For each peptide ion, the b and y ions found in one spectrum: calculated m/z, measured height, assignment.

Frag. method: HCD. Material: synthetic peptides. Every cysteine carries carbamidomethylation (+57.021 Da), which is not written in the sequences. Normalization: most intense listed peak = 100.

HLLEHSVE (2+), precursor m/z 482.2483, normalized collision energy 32
[148.060,16] y1
[247.129,19] y2
[251.150,42] b2
[315.672,90] b5 2+
[359.188,100] b6 2+
[364.234,7] b3
[408.722,9] b7 2+
[471.220,12] y4
[493.277,51] b4
[630.336,13] b5
[713.346,8] y6
[717.368,11] b6
[826.430,10] y7

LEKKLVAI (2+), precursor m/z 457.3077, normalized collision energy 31
[132.102,100] y1
[203.139,94] y2
[243.134,59] b2
[302.207,3] y3
[336.244,11] y6 2+
[356.242,6] b6 2+
[371.229,7] b3
[391.760,51] b7 2+
[400.766,39] y7 2+
[415.292,4] y4
[499.324,28] b4
[543.386,29] y5
[612.408,33] b5
[671.481,98] y6
[711.476,54] b6
[782.513,49] b7
[800.524,52] y7

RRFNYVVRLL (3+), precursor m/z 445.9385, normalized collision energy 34
[132.102,40] y1
[157.108,9] b2 2+
[245.186,14] y2
[287.664,7] b4 2+
[369.196,11] b5 2+
[401.287,15] y3
[418.730,42] b6 2+
[460.278,5] b3
[468.264,21] b7 2+
[500.355,100] y4
[599.424,51] y5
[762.487,17] y6
[876.530,8] y7
[1023.599,6] y8

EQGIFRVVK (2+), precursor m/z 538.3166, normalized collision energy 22
[147.113,68] y1
[246.181,21] y2
[258.108,54] b2
[315.130,10] b3
[345.250,5] y3
[409.766,14] y7 2+
[415.730,12] b7 2+
[428.214,12] b4
[465.264,38] b8 2+
[473.795,95] y8 2+
[501.351,9] y4
[648.419,56] y5
[731.383,5] b6
[761.503,6] y6
[818.525,100] y7
[830.452,15] b7
[929.520,62] b8

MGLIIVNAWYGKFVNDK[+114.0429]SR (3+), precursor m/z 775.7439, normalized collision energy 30
[175.119,8] y1
[189.069,37] b2
[302.153,88] b3
[415.237,30] b4
[504.289,14] y3
[582.810,9] y9 2+
[619.316,7] y4
[664.341,15] y10 2+
[733.359,17] y5
[757.381,26] y11 2+
[792.900,19] y12 2+
[832.427,14] y6
[849.921,45] y13 2+
[899.455,84] y14 2+
[955.997,100] y15 2+
[979.496,26] y7
[1012.539,43] y16 2+
[1097.592,18] y18 2+
[1164.612,26] y9
[1327.675,16] y10

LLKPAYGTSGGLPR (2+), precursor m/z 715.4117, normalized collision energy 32
[227.175,4] b2
[272.172,2] y2
[355.270,1] b3
[452.323,1] b4
[499.299,2] y5
[538.280,11] y11 2+
[586.331,3] y6
[602.328,23] y12 2+
[687.378,2] y7
[744.400,12] y8
[907.463,10] y9
[978.500,8] y10
[1075.553,100] y11
[1203.648,3] y12

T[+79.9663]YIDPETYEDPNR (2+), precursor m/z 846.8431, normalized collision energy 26
[175.119,2] y1
[345.085,5] b2
[386.215,32] y3
[458.169,12] b3
[501.242,9] y4
[560.749,27] y9 2+
[618.262,10] y10 2+
[630.284,6] y5
[674.804,3] y11 2+
[756.336,3] y12 2+
[793.348,16] y6
[894.395,11] y7
[1023.438,6] y8
[1120.491,100] y9
[1235.517,66] y10
[1348.602,10] y11
[1511.665,3] y12

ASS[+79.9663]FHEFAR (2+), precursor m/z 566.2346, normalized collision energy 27
[159.076,5] b2
[175.119,11] y1
[246.156,7] y2
[326.075,3] b3
[330.167,37] y5 2+
[393.224,26] y3
[403.701,100] y6 2+
[487.200,22] y7 2+
[522.267,64] y4
[530.716,5] y8 2+
[610.202,6] b5
[659.326,53] y5
[739.245,3] b6
[806.394,89] y6
[886.313,2] b7
[957.350,2] b8
[973.393,3] y7